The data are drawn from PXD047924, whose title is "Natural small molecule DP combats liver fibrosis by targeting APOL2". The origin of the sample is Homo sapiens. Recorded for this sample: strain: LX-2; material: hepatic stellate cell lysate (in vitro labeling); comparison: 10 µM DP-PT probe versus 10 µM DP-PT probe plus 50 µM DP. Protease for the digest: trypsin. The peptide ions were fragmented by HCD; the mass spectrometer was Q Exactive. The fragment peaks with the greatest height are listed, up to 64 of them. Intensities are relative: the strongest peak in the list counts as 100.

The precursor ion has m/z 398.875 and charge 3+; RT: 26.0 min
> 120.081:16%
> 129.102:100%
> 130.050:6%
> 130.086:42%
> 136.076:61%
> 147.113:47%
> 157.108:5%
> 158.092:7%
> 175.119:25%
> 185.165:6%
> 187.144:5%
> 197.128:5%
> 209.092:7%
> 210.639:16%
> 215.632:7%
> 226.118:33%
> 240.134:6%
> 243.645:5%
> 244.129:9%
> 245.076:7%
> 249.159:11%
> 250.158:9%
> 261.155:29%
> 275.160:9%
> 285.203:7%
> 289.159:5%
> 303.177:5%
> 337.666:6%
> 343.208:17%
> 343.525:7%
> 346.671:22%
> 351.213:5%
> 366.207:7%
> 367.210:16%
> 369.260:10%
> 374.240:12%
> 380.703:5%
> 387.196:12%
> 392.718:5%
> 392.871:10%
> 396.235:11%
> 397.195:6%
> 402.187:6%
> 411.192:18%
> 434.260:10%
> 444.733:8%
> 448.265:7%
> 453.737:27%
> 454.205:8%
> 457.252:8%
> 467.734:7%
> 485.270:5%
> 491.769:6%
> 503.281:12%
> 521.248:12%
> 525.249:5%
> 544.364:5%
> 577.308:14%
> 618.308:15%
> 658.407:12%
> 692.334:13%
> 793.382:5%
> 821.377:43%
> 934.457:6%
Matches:
  DKPHDVEINK (very likely, 85%)
  DKPHVDEINK (long shot, 10%)
Modifications: none; Chemical formula: C51H83N15O18; Monoisotopic mass: 1193.6041 Da; Cleavages seen: 5 of 9; From protein: Vesicle-associated membrane protein-associated protein B/C (VAPB, O95292); Protein positions: 130-139; Species: Homo sapiens; Precursor neutral mass: 1193.603 Da; Order taken from the database: D1-K2, P3-V6
Marked peaks, taking the likeliest candidate:
| m/z | ion |
|---|---|
| 129.102 | y1-H2O |
| 147.113 | y1 |
| 821.377 | b7 |
| 130.086 | y1-NH3 |
| 226.118 | b2-H2O |
| 261.155 | y2 |
| 346.671 | b6++ |
| 411.192 | b7++ |
| 692.334 | b6 |
| 503.281 | y4 |
| 374.240 | y3 |
| 392.871 | prec-H2O+++ |
| 244.129 | b2 |
| 467.734 | b8++ |
| 402.187 | b7-H2O++ |
| 337.666 | b6-H2O++ |
| 934.457 | b8 |
| 485.270 | y4-H2O |
| 793.382 | a7 |